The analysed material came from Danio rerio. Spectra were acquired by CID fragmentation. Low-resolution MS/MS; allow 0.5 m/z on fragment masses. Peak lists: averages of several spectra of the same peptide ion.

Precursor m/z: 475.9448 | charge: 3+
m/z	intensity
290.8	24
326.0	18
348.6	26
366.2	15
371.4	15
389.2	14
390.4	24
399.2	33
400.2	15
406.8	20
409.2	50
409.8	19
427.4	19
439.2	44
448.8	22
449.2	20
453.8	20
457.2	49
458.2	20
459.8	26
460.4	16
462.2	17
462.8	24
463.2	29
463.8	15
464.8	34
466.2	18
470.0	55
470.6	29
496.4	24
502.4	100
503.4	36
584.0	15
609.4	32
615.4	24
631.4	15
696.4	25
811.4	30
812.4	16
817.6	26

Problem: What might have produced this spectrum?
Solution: LDVAPISDIIEIK (99%)

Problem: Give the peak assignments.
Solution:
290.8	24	n/a
326.0	18	n/a
348.6	26	n/a
366.2	15	y6++
371.4	15	n/a
389.2	14	y3+
390.4	24	n/a
399.2	33	b4+
400.2	15	n/a
406.8	20	n/a
409.2	50	y7++
409.8	19	n/a
427.4	19	n/a
439.2	44	n/a
448.8	22	n/a
449.2	20	n/a
453.8	20	b9-H2O++
457.2	49	n/a
458.2	20	n/a
459.8	26	n/a
460.4	16	n/a
462.2	17	n/a
462.8	24	b9++
463.2	29	n/a
463.8	15	n/a
464.8	34	n/a
466.2	18	n/a
470.0	55	p-H2O+++
470.6	29	n/a
496.4	24	b5+
502.4	100	y4+
503.4	36	y4+ iso1
584.0	15	b11++
609.4	32	b6+
615.4	24	y5+
631.4	15	b12-H2O++
696.4	25	b7+
811.4	30	b8+
812.4	16	b8+ iso1
817.6	26	y7+

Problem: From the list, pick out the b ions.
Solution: b4, b5, b6, b7, b8, b9 and b11.

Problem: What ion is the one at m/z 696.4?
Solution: m/z: 696.4 | Ion: b7+ | Description: the first 7 residues (LDVAPIS), charge 1+

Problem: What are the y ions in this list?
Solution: y3, y4, y5, y6 and y7.